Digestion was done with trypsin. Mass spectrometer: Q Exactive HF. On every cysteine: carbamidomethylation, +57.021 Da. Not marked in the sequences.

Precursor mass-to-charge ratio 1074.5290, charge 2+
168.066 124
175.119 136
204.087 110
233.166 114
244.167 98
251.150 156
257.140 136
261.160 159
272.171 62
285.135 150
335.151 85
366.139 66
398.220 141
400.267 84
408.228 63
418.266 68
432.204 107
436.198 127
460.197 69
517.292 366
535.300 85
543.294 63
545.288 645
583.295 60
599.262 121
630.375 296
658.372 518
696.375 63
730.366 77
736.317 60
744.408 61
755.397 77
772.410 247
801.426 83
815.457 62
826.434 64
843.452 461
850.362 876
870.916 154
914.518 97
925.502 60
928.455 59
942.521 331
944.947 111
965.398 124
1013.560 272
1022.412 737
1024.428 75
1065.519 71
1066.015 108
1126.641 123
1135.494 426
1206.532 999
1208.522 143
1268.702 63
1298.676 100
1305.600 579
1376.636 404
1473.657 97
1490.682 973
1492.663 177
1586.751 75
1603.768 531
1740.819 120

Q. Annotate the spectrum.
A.
175.119  y1 +R
335.151  y2 +C
436.198  y3 +T
599.262  y4 +Y
736.317  y5 +H
850.362  y7 +GG
965.398  y8 +D
1022.412  y9 +G
1135.494  y10 +L
1206.532  y11 +A
1305.600  y12 +V
1376.636  y13 +A
1490.682  y14 +N
1603.768  y15 +L
1740.819  y16 +H
870.916  y16^2+
261.160  b2 +IF
408.228  b3 +F
545.288  b4 +H
658.372  b5 +L
772.410  b6 +N
843.452  b7 +A
942.521  b8 +V
1013.560  b9 +A
1126.641  b10 +L
1473.657  y14-NH3
1586.751  y15-NH3
925.502  b8-NH3
233.166  a2
517.292  a4
630.375  a5
815.457  a7
1065.519  p-H2O^2+
1066.015  p-NH3^2+
251.150  internal HL
257.140  internal FH-CO
285.135  internal FH
398.220  internal FHL
432.204  internal FFH

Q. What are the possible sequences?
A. IFFHLNAVALGDGGHYTCR [confident]

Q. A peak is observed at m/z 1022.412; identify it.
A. m/z 1022.412 is assigned as y9, that is, the last 9 residues (GDGGHYTCR), charge 1+.